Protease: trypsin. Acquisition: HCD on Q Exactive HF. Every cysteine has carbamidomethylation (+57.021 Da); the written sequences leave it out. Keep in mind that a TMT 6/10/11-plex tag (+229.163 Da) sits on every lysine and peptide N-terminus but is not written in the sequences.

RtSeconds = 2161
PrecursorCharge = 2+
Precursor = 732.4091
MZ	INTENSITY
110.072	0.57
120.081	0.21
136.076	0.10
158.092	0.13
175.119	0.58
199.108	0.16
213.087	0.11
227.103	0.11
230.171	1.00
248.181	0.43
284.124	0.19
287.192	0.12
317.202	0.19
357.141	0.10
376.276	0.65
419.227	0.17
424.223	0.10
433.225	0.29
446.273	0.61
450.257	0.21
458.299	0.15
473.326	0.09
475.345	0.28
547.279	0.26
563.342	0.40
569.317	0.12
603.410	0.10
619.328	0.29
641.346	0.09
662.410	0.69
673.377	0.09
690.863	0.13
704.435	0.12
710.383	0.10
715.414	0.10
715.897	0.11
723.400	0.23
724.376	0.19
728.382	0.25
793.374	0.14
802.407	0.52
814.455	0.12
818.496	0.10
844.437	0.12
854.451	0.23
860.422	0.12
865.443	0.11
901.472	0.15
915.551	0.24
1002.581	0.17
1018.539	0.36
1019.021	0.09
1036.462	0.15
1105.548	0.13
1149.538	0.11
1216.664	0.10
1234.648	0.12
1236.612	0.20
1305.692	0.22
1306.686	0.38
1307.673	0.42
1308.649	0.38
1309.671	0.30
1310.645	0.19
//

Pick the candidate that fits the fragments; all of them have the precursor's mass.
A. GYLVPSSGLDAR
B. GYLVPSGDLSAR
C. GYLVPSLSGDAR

B
Count the b and y ions that match: 7 for A, 9 for B and 7 for C.

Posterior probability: 0.99
Marked peaks: 136.08 is immonium Y, 158.09 is y1-NH3, 175.12 is y1, 230.17 is cleaved tag, 287.19 is b1, 357.14 is internal PSGD, 446.27 is y4, 450.26 is b2, 563.34 is b3, 662.41 is b4, 723.40 is precursor-H2O++, 802.41 is y8, 901.47 is y9, 1018.54 is b8
Likely also present: TYFSHIDVSPGSAQVK (3+, m/z 732.07): 376.28 is y1, 475.35 is y2, 641.35 is b3, 728.38 is b4, 818.50 is y6, 865.44 is b5, 915.55 is y7, 1002.58 is y8